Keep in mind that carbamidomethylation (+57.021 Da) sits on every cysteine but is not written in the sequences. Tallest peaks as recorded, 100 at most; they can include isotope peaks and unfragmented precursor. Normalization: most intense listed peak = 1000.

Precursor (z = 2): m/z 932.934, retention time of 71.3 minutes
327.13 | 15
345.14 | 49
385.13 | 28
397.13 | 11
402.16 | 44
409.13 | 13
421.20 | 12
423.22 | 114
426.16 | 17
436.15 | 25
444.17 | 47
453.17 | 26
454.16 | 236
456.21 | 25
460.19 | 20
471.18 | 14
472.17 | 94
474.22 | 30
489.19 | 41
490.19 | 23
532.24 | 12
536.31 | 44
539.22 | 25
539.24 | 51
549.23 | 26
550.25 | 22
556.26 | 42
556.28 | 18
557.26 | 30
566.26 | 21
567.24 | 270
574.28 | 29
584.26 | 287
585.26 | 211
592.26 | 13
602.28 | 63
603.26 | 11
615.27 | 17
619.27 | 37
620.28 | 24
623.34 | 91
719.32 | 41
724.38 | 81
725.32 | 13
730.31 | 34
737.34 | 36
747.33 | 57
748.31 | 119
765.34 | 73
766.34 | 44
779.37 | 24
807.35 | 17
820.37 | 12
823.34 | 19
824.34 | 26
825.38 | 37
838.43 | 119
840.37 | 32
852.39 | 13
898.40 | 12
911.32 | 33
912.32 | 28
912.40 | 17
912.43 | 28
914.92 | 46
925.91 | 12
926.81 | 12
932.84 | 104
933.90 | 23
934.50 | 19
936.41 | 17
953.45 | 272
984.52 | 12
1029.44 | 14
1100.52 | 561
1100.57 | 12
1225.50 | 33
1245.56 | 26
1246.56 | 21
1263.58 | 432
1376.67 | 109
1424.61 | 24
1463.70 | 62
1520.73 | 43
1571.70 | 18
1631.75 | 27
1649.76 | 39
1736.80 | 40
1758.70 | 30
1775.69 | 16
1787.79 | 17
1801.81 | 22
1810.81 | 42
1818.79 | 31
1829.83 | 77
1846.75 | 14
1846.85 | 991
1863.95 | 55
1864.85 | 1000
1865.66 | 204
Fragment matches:
- b3-H2O, 327.13
- b3, 345.14
- b4-NH3, 385.13
- b4, 402.16
- internal GSLY, 421.20
- y3, 423.22
- b5-H2O, 471.18
- b5-NH3, 472.17
- b5, 489.19
- b5 iso1, 490.19
- y4, 536.31
- a6, 574.28
- b6-H2O, 584.26
- b6-H2O iso1, 585.26
- b6, 602.28
- y5, 623.34
- y6, 724.38
- a7, 737.34
- b7-H2O, 747.33
- b7-NH3, 748.31
- b7, 765.34
- b7 iso1, 766.34
- y14++, 825.38
- y7, 838.43
- b8, 912.40
- y8-NH3, 936.41
- y8, 953.45
- y9, 1100.52
- b11-NH3, 1225.50
- y10-H2O, 1245.56
- y10-H2O iso1, 1246.56
- y10, 1263.58
- y11, 1376.67
- b13-H2O, 1424.61
- y12, 1463.70
- y13, 1520.73
- b14-H2O, 1571.70
- y14-H2O, 1631.75
- y14, 1649.76
- y15, 1736.80
- prec, 1864.85
Top candidate: QSEGSLYFDNTSLFEK
Certainty: confident
Molecular formula: C83H121N19O30
Intensity explained: 59%
Order not shown by the fragments: F14-K16

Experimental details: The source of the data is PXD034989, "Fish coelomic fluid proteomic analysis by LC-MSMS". Proteins were subjected to digestion with trypsin. MS/MS acquired on timsTOF Pro.